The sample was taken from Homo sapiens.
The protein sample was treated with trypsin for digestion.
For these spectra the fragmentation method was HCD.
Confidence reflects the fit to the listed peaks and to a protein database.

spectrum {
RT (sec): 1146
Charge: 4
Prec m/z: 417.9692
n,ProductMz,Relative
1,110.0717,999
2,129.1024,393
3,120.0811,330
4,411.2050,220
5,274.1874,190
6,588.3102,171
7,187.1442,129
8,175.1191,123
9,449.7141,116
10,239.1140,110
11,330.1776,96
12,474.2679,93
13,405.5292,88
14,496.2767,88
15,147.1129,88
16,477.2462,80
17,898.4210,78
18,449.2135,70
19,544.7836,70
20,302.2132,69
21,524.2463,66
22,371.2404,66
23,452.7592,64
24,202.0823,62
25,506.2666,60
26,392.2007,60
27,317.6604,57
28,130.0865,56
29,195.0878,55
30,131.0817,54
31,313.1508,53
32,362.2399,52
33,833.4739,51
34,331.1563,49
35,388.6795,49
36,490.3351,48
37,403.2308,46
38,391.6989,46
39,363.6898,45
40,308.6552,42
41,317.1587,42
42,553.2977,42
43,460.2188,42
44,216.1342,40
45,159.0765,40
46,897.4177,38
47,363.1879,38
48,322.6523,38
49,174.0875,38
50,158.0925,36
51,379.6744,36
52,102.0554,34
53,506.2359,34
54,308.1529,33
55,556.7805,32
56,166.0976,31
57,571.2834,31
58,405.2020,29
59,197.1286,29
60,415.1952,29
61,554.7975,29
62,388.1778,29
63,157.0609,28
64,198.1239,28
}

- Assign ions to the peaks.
  y(1)+ 147.11
y(3)+ 362.24
y(4)+ 490.34
y(5)++ 302.21
y(7)+ 833.47
y(8)++ 452.76
y(9)++ 496.28
y(10)++ 553.30
b(2)+ 216.13
b(3)+ 330.18
b(4)+ 477.25
y(1)-H2O+ 129.10
y(1)-NH3+ 130.09
y(10)-NH3++ 544.78
b(2)-H2O+ 198.12
b(3)-NH3+ 313.15
b(4)-NH3+ 460.22
imm(F) 120.08

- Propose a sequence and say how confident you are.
  KSNFSNSADDIKSKK (99%)

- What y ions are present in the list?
  y1, y3, y4, y5, y7, y8, y9 and y10.

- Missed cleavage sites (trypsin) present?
  missed=3; after K1, K12 and K14.